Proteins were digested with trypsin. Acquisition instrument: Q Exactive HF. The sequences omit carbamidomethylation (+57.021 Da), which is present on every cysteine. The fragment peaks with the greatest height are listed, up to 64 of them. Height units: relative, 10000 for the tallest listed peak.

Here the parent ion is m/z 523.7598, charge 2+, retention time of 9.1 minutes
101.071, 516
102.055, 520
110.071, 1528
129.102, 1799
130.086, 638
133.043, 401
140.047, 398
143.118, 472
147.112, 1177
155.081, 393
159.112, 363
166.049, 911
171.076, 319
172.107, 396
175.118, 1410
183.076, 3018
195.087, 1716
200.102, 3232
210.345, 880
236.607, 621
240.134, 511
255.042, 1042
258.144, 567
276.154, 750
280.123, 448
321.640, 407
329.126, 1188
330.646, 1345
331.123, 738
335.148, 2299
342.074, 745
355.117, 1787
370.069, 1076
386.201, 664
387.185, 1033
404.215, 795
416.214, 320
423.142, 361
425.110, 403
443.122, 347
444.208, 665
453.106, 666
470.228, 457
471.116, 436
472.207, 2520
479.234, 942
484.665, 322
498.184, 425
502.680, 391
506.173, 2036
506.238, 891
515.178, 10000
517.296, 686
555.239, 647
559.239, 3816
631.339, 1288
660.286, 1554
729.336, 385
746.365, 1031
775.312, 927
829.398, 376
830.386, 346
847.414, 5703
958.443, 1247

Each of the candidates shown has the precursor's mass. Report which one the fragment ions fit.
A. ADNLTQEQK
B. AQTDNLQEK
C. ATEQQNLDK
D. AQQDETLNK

Answer: B

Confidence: confident, 99%
Fragment annotation:
imm. Q	101.071
imm. E	102.055
y1-H2O	129.102
y1-NH3	130.086
y1	147.112
a2	172.107
b2-NH3	183.076
b2	200.102
y2-H2O	258.144
y2	276.154
internal-TDN	331.123
y3-H2O	386.201
y3-NH3	387.185
y3	404.215
internal-TDNL	444.208
y8-H2O++	479.234
y4	517.296
y5	631.339
y6-NH3	729.336
y6	746.365
y7-H2O	829.398
y7-NH3	830.386
y7	847.414
y8-NH3	958.443